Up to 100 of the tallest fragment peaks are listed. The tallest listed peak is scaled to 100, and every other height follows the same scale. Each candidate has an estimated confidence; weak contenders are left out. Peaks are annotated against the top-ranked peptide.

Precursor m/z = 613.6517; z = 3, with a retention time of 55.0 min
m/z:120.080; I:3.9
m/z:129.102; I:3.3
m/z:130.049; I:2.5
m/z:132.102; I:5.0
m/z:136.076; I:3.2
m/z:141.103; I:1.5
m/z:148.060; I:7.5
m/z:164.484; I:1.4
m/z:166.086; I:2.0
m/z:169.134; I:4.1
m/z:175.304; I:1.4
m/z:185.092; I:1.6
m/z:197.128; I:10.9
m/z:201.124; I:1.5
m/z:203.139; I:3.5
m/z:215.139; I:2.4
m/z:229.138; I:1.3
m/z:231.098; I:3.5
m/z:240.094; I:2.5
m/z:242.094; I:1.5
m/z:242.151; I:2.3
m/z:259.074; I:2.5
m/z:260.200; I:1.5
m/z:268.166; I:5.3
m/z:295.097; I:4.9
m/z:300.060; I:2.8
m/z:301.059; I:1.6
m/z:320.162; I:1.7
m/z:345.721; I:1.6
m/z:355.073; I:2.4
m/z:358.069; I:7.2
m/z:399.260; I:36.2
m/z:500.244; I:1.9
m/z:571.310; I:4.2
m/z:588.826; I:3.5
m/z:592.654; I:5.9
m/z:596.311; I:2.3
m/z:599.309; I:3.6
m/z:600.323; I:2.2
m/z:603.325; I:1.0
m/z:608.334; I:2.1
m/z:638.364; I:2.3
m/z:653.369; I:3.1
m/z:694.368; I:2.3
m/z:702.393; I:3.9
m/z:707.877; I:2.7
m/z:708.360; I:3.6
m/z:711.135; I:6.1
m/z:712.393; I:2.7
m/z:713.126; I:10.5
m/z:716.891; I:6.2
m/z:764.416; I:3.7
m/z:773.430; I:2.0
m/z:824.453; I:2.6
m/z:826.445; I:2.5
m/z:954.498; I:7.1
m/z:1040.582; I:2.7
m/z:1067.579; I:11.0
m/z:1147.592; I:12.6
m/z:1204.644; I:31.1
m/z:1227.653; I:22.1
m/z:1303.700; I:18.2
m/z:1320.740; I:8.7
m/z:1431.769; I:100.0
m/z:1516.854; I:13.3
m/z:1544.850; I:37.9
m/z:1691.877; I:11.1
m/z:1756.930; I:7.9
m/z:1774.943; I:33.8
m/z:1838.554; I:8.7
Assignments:
- 130.049: y1-H2O
- 148.060: y1
- 201.124: a2
- 231.098: y2-CH4SO
- 242.151: QL internal
- 295.097: y2
- 500.244: b4
- 571.310: y5-CH4SO
- 599.309: b5
- 707.877: b12-NH3++
- 708.360: y6-CH4SO
- 712.393: b6
- 764.416: b13-NH3++
- 826.445: b7
- 954.498: b8
- 1067.579: b9
- 1204.644: b10
- 1303.700: b11
- 1431.769: b12
- 1516.854: a13
- 1544.850: b13
- 1691.877: b14
Candidate: LDRDVLNQLHVQLM[Oxidation]E
Reliability: 99%
Modifications: oxidation on M14 | Molecular formula: C78H131N23O26S | Monoisotopic mass: 1837.9356 Da | Precursor mass error: -1.3 ppm | Organism: Homo sapiens | Order not shown by the fragments: L1-D4

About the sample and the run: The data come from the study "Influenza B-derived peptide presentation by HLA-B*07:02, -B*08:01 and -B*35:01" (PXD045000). Species: Homo sapiens. Sample details: strain: C1R.B*07:02; material: B-lymphoblastoid cells; genotype: transfected with HLA-B*07:02; treatment: uninfected; extract: HLA class I peptides immunopurified with W6/32 antibody; fraction: pool 9. Digestion enzyme: none used. The data come from Q Exactive.